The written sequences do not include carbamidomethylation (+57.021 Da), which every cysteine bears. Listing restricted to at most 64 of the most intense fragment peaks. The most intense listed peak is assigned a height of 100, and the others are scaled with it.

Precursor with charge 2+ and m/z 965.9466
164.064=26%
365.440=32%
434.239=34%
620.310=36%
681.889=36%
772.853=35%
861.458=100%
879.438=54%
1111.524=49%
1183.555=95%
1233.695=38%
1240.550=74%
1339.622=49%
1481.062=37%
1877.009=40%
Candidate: M(+15.99)IETTVETMYAAVDANR, 0.90
Modifications: oxidation on M1 | Calculated monoisotopic mass: 1929.8812 Da | Precursor mass error: -1.3 ppm | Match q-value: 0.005 | From protein: AAA ATPase forming ring-shaped complexes (mpa, A0A0D8FXC0) | Species: Ferrimicrobium acidiphilum
Peak labels: 1240.550 [y11], 879.438 [y8], 1111.524 [y10], 1339.622 [y12]

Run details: The biological material was derived from Ferrimicrobium acidiphilum DSM 19497. Cells lysed in 1% SDS with sonication, reduced with TCEP, alkylated with iodoacetamide, chloroform-methanol precipitated, trypsin digested, SepPak cleaned, basic reverse phase fractionated into 12 fractions; nano C18 LC on Orbitrap Fusion, DDA HCD. Conditions of this sample: strain: DSM 19497; material: cells. Cleaved with trypsin. Setup: Orbitrap Fusion, HCD.